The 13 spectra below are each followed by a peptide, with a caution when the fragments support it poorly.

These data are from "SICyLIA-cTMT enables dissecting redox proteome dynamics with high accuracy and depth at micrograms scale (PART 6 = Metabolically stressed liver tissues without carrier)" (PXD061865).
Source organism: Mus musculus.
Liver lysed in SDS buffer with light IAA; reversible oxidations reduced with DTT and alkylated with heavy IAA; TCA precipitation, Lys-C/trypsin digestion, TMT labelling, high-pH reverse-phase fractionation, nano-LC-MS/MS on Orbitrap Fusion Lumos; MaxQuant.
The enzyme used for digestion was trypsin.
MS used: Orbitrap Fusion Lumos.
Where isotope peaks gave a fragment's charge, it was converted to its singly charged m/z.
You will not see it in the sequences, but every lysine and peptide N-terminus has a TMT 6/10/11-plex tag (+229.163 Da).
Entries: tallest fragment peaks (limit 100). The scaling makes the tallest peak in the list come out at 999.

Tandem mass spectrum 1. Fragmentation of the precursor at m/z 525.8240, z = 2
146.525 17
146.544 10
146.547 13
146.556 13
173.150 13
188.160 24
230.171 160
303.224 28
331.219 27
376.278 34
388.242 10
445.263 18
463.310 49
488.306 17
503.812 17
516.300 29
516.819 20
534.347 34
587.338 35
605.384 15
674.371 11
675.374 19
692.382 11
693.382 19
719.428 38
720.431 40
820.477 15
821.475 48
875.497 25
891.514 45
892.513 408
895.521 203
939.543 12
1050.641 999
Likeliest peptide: TGGAASK isolated at M+1 [very likely, 90%]
Molecular formula: C39[13C]8H82N10[15N]2O14
Matched peaks: 230.171 is cleaved tag, 303.224 is a1, 331.219 is b1, 376.278 is y1, 388.242 is b2, 445.263 is b3, 463.310 is y2, 488.306 is a4, 516.300 is b4, 534.347 is y3, 587.338 is b5, 605.384 is y4, 674.371 is b6, 675.374 is b6 iso1, 719.428 is y6, 720.431 is y6 iso1

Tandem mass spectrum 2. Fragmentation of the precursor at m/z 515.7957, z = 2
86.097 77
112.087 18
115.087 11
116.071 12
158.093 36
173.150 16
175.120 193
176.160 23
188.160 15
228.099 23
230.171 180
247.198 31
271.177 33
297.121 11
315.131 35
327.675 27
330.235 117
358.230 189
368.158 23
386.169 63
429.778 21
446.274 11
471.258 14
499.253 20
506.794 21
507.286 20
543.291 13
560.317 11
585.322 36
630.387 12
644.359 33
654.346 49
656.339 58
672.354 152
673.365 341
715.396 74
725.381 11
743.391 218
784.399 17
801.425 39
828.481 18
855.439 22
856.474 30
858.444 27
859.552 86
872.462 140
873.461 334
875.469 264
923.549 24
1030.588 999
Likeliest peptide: QP(+15.99)NSAIR [very likely, 90%]
Molecular formula: C40[13C]4H76N13[15N]O14
Matched peaks: 86.097 is immonium L/I, 112.087 is immonium R-NH3, 158.093 is y1-NH3, 175.120 is y1, 230.171 is cleaved tag, 271.177 is y2-NH3, 297.121 is internal-P(+15.99)NS-H2O, 315.131 is internal-P(+15.99)NS, 330.235 is a1, 358.230 is b1, 386.169 is internal-P(+15.99)NSA, 446.274 is y4, 499.253 is internal-P(+15.99)NSAI, 506.794 is p-H2O^2+, 507.286 is p-NH3^2+, 543.291 is y5-NH3, 560.317 is y5, 585.322 is b3, 644.359 is a4, 654.346 is b4-H2O, 656.339 is y6-NH3, 672.354 is b4, 673.365 is y6, 715.396 is a5, 725.381 is b5-H2O, 743.391 is b5, 828.481 is a6, 856.474 is b6, 1030.588 is p

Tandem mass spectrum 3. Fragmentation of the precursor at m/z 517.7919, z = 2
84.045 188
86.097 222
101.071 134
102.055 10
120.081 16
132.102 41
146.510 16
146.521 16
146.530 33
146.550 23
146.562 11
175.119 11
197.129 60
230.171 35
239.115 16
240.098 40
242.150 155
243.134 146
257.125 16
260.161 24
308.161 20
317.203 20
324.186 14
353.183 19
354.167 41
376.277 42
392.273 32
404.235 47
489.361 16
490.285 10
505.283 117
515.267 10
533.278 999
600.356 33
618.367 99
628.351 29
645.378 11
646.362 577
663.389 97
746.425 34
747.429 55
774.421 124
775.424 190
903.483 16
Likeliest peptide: SSELQQL isolated at M+1 [near certain, 99%]
Molecular formula: C41[13C]4H77N10[15N]O16
Matched peaks: 84.045 is immonium E-H2O, 86.097 is immonium L/I, 101.071 is immonium Q, 102.055 is immonium E, 132.102 is y1, 230.171 is cleaved tag, 242.150 is y2-H2O, 243.134 is y2-NH3, 257.125 is internal-QQ, 260.161 is y2, 317.203 is b1, 404.235 is b2, 505.283 is a3, 515.267 is b3-H2O, 533.278 is b3, 618.367 is a4, 628.351 is b4-H2O, 646.362 is b4, 746.425 is a5, 747.429 is a5 iso1, 774.421 is b5, 775.424 is b5 iso1

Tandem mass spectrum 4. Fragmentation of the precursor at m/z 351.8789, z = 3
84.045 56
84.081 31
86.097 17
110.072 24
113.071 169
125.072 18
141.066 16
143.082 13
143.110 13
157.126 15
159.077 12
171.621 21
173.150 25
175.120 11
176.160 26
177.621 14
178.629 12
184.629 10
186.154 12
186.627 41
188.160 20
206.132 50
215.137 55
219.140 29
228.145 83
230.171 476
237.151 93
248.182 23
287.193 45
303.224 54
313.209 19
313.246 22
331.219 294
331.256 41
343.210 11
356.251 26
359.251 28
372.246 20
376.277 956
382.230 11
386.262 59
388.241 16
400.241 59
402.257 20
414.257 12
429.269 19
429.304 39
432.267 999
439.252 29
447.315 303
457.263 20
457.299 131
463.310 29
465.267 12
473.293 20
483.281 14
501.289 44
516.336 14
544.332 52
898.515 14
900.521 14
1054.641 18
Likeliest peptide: TTSTTRR isolated at M+2 [long shot, 20%] / TLYGGRR isolated at M+2 [long shot, 5%] / something unlisted [likely, 75%]
Matched peaks (first sequence): 175.120 is y1, 230.171 is cleaved tag, 303.224 is a1, 313.209 is y2-H2O, 331.219 is b1, 414.257 is b2-H2O, 432.267 is b2, 439.252 is b6^2+, 501.289 is b3-H2O

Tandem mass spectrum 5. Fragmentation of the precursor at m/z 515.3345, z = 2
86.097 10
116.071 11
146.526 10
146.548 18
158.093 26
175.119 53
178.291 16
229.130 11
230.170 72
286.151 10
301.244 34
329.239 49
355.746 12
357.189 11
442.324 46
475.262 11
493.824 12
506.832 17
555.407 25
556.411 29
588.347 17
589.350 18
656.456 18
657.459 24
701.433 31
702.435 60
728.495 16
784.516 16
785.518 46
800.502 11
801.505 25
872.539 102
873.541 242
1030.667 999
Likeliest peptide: VIITAGAR [near certain, 99%]
Molecular formula: C43[13C]4H85N12[15N]O12
Matched peaks: 86.097 is immonium L/I, 158.093 is y1-NH3, 175.119 is y1, 229.130 is y2-NH3, 230.170 is cleaved tag, 286.151 is y3-NH3, 301.244 is a1, 329.239 is b1, 357.189 is y4-NH3, 442.324 is b2, 475.262 is y5, 555.407 is b3, 588.347 is y6, 656.456 is b4, 701.433 is y7, 784.516 is b6

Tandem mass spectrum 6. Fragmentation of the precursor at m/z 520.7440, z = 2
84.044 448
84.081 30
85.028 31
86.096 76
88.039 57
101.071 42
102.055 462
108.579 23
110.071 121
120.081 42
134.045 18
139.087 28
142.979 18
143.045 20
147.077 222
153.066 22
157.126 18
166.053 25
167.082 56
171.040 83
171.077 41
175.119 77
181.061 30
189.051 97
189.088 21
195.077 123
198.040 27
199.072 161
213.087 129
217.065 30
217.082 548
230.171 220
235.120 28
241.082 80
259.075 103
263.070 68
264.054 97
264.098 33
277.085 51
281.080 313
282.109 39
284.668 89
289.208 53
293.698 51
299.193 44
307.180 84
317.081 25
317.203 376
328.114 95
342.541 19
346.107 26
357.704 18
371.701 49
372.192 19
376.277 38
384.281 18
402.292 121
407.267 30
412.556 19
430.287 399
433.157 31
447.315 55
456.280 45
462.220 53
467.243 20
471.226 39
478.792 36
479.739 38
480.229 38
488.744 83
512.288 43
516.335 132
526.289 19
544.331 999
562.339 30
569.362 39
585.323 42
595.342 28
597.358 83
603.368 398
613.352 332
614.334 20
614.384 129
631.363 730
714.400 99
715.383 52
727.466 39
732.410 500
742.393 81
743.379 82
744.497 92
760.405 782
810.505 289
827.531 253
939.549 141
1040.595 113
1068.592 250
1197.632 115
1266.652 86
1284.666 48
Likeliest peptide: SLNSEM(+15.99)D [near certain, 99%]
Molecular formula: C38[13C]4H70N9[15N]O18S
Matched peaks: 84.044 is immonium E-H2O, 86.096 is immonium L/I, 88.039 is immonium D, 102.055 is immonium E, 134.045 is y1, 217.082 is y2-CH4SO, 230.171 is cleaved tag, 263.070 is y2-H2O, 281.080 is y2, 289.208 is a1, 317.203 is b1, 402.292 is a2, 430.287 is b2, 433.157 is y4-CH4SO, 488.744 is p-CH4SO^2+, 516.335 is a3, 544.331 is b3, 603.368 is a4, 613.352 is b4-H2O, 614.334 is b4-NH3, 631.363 is b4, 732.410 is a5, 742.393 is b5-H2O, 743.379 is b5-NH3, 760.405 is b5

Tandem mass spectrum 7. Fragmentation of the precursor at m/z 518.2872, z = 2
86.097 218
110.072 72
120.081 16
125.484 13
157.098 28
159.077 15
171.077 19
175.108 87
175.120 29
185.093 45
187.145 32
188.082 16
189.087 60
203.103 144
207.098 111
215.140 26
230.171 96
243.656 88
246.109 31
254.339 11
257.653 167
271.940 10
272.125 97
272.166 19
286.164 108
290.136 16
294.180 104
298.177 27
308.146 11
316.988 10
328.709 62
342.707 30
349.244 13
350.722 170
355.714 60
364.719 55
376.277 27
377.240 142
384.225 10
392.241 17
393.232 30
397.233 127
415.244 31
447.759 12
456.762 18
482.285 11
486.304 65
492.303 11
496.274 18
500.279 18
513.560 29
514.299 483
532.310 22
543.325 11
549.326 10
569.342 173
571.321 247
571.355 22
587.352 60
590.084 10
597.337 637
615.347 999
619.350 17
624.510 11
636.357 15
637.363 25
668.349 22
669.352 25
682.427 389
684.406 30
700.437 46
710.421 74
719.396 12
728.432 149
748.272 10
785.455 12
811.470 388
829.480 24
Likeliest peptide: FHTITTS [very likely, 90%]
Molecular formula: C44[13C]4H75N10[15N]O14
Matched peaks: 86.097 is immonium L/I, 110.072 is immonium H, 120.081 is immonium F, 175.108 is internal-TT-CO, 185.093 is internal-TT-H2O, 187.145 is internal-TI-CO, 189.087 is y2-H2O, 203.103 is internal-TT, 207.098 is y2, 215.140 is internal-TI, 230.171 is cleaved tag, 290.136 is y3-H2O, 308.146 is y3, 349.244 is a1, 355.714 is b4-H2O^2+, 364.719 is b4^2+, 377.240 is b1, 415.244 is b5^2+, 456.762 is b6-H2O^2+, 486.304 is a2, 514.299 is b2, 587.352 is a3, 597.337 is b3-H2O, 615.347 is b3, 700.437 is a4, 710.421 is b4-H2O, 728.432 is b4, 811.470 is b5-H2O, 829.480 is b5

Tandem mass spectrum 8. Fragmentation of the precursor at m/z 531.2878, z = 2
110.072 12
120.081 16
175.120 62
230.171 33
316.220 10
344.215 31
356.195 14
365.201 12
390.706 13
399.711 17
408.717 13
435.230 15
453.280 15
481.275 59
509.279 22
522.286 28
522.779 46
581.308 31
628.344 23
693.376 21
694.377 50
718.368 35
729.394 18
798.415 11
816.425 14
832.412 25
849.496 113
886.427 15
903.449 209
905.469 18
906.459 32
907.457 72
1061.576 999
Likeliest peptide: NHFTSAR [near certain, 99%]
Molecular formula: C43[13C]4H73N14[15N]O13
Matched peaks: 110.072 is immonium H, 120.081 is immonium F, 175.120 is y1, 230.171 is cleaved tag, 316.220 is a1, 344.215 is b1, 356.195 is b4-H2O^2+, 365.201 is b4^2+, 399.711 is b5-H2O^2+, 408.717 is b5^2+, 435.230 is b6-H2O^2+, 453.280 is a2, 481.275 is b2, 522.286 is p-H2O^2+, 522.779 is p-NH3^2+, 581.308 is y5, 628.344 is b3, 718.368 is y6, 729.394 is b4, 798.415 is b5-H2O, 816.425 is b5, 1061.576 is p

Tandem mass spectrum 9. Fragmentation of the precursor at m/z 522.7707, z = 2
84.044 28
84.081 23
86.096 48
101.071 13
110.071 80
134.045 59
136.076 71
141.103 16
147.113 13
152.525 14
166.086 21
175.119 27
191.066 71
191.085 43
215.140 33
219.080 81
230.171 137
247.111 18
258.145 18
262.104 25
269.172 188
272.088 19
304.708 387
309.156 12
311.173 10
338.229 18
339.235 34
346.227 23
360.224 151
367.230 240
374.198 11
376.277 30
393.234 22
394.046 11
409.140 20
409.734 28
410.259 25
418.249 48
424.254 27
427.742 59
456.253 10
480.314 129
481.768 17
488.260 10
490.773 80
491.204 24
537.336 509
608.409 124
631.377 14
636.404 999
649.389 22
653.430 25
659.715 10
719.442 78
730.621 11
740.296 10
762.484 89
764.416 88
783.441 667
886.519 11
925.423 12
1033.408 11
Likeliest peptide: HLGVM(+15.99)AGD [near certain, 99%]
Molecular formula: C41[13C]4H74N11[15N]O14S
Matched peaks: 86.096 is immonium L/I, 110.071 is immonium H, 134.045 is y1, 191.066 is y2, 191.085 is internal-M(+15.99)A-CO, 219.080 is internal-M(+15.99)A, 230.171 is cleaved tag, 247.111 is internal-VM(+15.99), 262.104 is y3, 339.235 is a1, 367.230 is b1, 409.140 is y4, 427.742 is b6^2+, 456.253 is b7^2+, 480.314 is b2, 490.773 is p-CH4SO^2+, 537.336 is b3, 608.409 is a4, 636.404 is b4, 719.442 is b5-CH4SO, 783.441 is b5

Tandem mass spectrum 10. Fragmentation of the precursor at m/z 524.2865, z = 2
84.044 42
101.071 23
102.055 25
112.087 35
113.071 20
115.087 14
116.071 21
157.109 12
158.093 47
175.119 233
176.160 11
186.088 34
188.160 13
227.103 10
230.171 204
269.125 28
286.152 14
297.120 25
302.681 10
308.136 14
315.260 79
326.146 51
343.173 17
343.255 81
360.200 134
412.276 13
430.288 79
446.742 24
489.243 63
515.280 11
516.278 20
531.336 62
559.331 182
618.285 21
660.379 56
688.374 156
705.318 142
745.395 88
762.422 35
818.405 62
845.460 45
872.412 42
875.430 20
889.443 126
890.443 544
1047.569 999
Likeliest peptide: ISQ(+0.98)EGQR [near certain, 99%]
Molecular formula: C40[13C]4H75N12[15N]O16
Matched peaks: 84.044 is immonium E-H2O, 101.071 is immonium Q, 102.055 is immonium E, 112.087 is immonium R-NH3, 157.109 is y1-H2O, 158.093 is y1-NH3, 175.119 is y1, 230.171 is cleaved tag, 286.152 is y2-NH3, 315.260 is a1, 343.173 is y3-NH3, 343.255 is b1, 360.200 is y3, 412.276 is b2-H2O, 430.288 is b2, 489.243 is y4, 515.280 is p-H2O^2+, 531.336 is a3, 559.331 is b3, 618.285 is y5, 660.379 is a4, 688.374 is b4, 705.318 is y6, 745.395 is b5, 1047.569 is p

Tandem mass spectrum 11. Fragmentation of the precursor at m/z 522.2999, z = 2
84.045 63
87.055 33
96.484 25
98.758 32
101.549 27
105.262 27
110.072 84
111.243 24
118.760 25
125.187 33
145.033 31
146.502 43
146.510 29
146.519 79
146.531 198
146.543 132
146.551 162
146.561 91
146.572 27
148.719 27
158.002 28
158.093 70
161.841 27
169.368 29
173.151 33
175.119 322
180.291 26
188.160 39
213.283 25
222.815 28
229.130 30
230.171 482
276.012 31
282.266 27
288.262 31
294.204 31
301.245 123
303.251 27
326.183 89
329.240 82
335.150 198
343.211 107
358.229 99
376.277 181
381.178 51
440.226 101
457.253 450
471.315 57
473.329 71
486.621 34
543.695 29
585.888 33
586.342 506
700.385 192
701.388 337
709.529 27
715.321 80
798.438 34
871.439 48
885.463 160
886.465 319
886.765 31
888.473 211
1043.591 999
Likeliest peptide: QLDNPAR isolated at M+1 [toss-up, 55%] / something unlisted [toss-up, 45%]
Matched peaks: 84.045 is immonium Q-NH3, 87.055 is immonium N, 158.093 is y1-NH3, 175.119 is y1, 229.130 is y4^2+, 230.171 is cleaved tag, 326.183 is y3-NH3, 343.211 is y3, 358.229 is b1, 440.226 is y4-NH3, 457.253 is y4, 471.315 is b2, 586.342 is b3, 700.385 is b4, 701.388 is b4 iso1

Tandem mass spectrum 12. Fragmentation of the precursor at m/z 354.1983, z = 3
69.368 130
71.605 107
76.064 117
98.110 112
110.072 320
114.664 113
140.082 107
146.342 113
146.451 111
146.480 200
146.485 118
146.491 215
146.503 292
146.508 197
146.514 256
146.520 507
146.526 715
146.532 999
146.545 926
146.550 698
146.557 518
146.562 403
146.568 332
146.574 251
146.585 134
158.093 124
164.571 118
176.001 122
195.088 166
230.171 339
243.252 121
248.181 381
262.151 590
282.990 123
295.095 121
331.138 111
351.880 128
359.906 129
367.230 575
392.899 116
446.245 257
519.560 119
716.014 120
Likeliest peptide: unassigned

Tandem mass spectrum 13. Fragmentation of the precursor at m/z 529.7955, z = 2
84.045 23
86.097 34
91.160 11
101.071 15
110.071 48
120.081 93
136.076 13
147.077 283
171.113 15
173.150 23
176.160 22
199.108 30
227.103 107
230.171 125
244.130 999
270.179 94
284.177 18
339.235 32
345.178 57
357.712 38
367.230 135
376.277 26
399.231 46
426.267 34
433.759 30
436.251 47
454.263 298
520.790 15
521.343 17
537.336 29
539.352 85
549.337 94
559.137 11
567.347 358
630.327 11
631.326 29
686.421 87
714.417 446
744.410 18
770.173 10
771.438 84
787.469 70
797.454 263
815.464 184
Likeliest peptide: HSIFTPQ [near certain, 99%]
Molecular formula: C46[13C]4H76N11[15N]O13
Matched peaks: 84.045 is immonium Q-NH3, 86.097 is immonium L/I, 101.071 is immonium Q, 110.071 is immonium H, 120.081 is immonium F, 147.077 is y1, 171.113 is internal-TP-CO, 199.108 is internal-TP, 227.103 is y2-NH3, 230.171 is cleaved tag, 244.130 is y2, 339.235 is a1, 345.178 is y3, 357.712 is b4^2+, 367.230 is b1, 399.231 is b5-H2O^2+, 426.267 is a2, 436.251 is b2-H2O, 454.263 is b2, 520.790 is p-H2O^2+, 539.352 is a3, 549.337 is b3-H2O, 567.347 is b3, 686.421 is a4, 714.417 is b4, 787.469 is a5, 797.454 is b5-H2O, 815.464 is b5